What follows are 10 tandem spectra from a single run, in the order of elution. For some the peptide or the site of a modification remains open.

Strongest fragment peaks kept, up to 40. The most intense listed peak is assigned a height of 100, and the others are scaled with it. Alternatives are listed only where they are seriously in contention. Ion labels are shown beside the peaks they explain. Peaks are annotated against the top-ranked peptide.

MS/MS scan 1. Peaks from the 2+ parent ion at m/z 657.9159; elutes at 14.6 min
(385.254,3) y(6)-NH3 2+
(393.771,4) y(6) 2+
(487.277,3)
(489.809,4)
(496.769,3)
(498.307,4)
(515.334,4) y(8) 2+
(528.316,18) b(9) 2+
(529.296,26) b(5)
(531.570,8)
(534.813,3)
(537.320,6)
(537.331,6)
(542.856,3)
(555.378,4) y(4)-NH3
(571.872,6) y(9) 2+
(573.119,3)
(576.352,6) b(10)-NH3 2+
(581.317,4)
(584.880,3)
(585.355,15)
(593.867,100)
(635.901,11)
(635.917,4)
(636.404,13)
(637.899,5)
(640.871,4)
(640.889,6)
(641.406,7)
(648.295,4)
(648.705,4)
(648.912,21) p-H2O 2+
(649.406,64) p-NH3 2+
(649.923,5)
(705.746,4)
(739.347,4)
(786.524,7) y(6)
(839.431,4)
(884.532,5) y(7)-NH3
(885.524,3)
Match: ATLKDITRRLK [90%]
Modified residues: none | Calculated monoisotopic mass: 1313.8143 Da | Error: +2.2 ppm | Intensity explained: 40% | Neutral mass: 1313.817 Da | Order not fixed by the main ion series: A1-T2, K4-D5, I6-R9, L10-K11

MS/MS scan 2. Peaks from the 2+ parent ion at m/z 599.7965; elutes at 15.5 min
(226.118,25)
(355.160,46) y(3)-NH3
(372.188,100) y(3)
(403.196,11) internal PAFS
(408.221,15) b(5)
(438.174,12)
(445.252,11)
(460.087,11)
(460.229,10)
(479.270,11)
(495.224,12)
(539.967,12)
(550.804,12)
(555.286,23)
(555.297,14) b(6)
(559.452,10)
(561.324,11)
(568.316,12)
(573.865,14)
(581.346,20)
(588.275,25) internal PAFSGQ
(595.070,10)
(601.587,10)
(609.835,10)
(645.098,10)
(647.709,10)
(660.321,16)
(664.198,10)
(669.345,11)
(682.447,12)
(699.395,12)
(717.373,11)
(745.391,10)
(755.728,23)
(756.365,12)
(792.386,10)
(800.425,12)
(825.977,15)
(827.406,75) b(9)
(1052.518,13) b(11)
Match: APAPAFSGQPQQ [90%]
Modified residues: none | Calculated monoisotopic mass: 1197.5778 Da | Error: +0.5 ppm | Intensity explained: 42% | Neutral mass: 1197.578 Da | Order not fixed by the main ion series: A1-A5, S7-Q9, P10-Q11

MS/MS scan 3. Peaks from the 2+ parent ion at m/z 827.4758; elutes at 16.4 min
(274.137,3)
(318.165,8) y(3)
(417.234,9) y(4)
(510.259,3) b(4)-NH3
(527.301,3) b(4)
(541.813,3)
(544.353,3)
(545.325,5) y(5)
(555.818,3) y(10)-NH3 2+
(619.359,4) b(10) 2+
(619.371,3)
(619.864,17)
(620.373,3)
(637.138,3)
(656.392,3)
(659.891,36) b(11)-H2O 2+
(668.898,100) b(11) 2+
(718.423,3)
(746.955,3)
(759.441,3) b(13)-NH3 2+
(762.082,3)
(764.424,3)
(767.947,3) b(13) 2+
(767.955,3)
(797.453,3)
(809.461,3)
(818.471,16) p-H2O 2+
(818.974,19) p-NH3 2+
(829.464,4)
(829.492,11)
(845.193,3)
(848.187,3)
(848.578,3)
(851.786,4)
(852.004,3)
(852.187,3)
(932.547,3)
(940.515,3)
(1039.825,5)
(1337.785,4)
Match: EQLRKHFGIKVPTT [90%]
Modified residues: none | Calculated monoisotopic mass: 1652.9362 Da | Error: +0.5 ppm | Intensity explained: 67% | Neutral mass: 1652.937 Da | Order not fixed by the main ion series: E1-R4, K5-I9, P12-T13

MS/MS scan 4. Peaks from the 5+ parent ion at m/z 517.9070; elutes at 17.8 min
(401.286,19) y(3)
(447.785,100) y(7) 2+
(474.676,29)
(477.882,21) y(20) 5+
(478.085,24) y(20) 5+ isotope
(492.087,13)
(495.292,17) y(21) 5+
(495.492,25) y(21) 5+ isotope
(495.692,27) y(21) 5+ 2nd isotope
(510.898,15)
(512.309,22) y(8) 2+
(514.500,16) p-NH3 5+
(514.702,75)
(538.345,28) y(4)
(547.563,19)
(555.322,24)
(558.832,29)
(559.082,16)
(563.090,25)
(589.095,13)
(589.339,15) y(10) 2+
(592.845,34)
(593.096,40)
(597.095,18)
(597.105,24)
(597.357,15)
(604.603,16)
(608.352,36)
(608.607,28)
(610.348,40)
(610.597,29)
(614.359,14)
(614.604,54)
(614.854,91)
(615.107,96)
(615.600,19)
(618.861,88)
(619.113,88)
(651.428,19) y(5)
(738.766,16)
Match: ISHGRVYRRLGLGPESRIHLLR [90%]
Modified residues: none | Calculated monoisotopic mass: 2584.4939 Da | Error: +1.8 ppm | Intensity explained: 25% | Neutral mass: 2584.499 Da | Order not fixed by the main ion series: H3-L12, G13-P14, S16-R17, L20-R22

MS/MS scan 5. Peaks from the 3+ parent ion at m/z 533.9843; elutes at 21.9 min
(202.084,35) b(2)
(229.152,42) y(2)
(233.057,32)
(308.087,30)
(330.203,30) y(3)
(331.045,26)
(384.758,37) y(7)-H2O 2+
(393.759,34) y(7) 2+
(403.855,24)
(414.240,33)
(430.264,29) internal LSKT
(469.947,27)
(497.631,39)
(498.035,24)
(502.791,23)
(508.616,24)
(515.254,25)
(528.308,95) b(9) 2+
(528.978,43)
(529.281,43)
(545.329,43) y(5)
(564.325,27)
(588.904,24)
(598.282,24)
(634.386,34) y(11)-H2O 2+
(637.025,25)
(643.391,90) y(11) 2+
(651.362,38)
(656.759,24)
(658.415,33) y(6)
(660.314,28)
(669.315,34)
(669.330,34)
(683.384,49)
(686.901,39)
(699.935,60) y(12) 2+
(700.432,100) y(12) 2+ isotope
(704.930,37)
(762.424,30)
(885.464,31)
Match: SNIEEKIKLSKTPL [99%]
Modified residues: none | Calculated monoisotopic mass: 1598.9243 Da | Error: +4.2 ppm | Intensity explained: 44% | Neutral mass: 1598.931 Da | Order not fixed by the main ion series: S1-N2, E4-I7, S10-K11, P13-L14

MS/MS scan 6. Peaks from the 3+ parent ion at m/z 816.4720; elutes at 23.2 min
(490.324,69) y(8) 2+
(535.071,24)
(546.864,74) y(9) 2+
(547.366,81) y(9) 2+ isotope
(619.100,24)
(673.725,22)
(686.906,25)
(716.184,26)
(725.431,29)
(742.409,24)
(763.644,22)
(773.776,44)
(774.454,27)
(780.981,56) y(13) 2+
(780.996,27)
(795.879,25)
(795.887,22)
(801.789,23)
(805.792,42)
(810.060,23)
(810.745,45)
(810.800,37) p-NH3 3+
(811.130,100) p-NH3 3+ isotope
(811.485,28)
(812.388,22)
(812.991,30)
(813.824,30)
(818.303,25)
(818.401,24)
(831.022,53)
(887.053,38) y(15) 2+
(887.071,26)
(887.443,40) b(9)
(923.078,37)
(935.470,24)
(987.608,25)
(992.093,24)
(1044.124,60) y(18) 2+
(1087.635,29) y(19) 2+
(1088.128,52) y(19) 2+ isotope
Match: SSVSNEALVPKQDLPQIKRPLK [90%]
Modified residues: none | Calculated monoisotopic mass: 2446.3908 Da | Error: +1.4 ppm | Intensity explained: 44% | Neutral mass: 2446.394 Da | Order not fixed by the main ion series: S1-V3, N5-A7, L8-V9, P10-D13, P15-K22

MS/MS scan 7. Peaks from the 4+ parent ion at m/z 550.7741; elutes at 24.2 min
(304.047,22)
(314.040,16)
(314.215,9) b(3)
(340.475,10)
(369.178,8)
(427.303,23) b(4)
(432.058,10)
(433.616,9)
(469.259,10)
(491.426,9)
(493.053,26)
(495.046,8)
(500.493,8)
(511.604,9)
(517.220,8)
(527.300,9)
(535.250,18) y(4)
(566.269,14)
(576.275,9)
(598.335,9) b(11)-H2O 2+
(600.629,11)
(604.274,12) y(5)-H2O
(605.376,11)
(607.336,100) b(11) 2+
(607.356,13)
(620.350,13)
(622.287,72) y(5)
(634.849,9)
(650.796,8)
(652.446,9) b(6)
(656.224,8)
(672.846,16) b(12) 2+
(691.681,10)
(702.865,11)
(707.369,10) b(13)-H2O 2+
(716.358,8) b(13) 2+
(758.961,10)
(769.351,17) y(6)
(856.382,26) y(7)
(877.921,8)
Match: GKKIPKVEMSDMSFSKDWS [90%]
Modified residues: none | Calculated monoisotopic mass: 2199.0704 Da | Error: -1.4 ppm | Intensity explained: 53% | Neutral mass: 2199.067 Da | Order not fixed by the main ion series: G1-K3, P5-K6, V7-D11, K16-S19

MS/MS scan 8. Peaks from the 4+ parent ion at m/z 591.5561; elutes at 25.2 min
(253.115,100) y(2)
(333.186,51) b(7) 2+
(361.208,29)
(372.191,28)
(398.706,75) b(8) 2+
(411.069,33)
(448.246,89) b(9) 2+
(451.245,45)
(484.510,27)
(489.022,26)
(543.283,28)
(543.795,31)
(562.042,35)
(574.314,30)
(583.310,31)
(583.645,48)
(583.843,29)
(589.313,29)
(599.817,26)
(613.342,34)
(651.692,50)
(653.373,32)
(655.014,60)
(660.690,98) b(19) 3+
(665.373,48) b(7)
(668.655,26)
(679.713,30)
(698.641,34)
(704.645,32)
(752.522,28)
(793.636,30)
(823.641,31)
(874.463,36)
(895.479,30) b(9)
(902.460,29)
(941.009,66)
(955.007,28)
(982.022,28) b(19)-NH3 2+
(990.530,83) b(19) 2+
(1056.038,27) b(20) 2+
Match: TIKGAGHMVPTDKPRAAFTMFS [60%]
Neutral mass: 2362.195 Da

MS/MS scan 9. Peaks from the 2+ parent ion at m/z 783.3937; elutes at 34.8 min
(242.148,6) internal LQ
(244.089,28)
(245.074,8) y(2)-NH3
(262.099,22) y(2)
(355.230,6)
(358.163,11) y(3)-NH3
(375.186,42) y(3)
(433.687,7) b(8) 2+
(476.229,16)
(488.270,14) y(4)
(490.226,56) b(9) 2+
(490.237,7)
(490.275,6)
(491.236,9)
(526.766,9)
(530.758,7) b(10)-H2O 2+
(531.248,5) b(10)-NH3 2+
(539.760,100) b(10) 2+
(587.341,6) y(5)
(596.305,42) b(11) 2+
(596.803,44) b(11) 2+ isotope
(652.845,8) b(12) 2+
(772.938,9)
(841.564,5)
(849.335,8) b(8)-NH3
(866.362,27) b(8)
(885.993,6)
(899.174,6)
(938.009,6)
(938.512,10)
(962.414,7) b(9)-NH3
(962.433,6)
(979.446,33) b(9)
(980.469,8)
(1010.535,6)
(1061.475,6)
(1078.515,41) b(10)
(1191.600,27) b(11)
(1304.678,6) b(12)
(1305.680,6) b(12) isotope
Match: QGVHDDVDIVLLQD [90%]
Modified residues: none | Calculated monoisotopic mass: 1564.7733 Da | Error: -0.3 ppm | Intensity explained: 78% | Neutral mass: 1564.773 Da | Order not fixed by the main ion series: Q1-D8, Q13-D14

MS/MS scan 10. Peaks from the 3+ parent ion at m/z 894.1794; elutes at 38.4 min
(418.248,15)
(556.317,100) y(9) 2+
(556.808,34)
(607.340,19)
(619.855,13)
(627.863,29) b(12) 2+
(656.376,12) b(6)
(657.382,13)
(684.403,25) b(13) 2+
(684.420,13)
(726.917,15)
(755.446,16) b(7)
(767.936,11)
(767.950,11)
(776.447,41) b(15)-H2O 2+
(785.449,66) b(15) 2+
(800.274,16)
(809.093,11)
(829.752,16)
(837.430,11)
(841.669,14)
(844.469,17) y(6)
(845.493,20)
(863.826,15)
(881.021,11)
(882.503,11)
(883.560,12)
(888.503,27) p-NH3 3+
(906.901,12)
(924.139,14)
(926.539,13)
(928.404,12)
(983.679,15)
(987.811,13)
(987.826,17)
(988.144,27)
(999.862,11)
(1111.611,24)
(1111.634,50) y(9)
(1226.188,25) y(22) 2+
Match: TKLNAQVKGSLNITTPGIQIWRIE [90%]
Modified residues: none | Calculated monoisotopic mass: 2679.5072 Da | Error: +3.4 ppm | Intensity explained: 48% | Neutral mass: 2679.516 Da | Order not fixed by the main ion series: T1-K2, L3-Q6, K8-N12, P16-I18, Q19-E24

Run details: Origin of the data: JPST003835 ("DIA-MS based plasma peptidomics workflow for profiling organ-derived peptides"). The sample originates from Mus musculus. No protease was added before measurement. Recorded on timsTOF HT.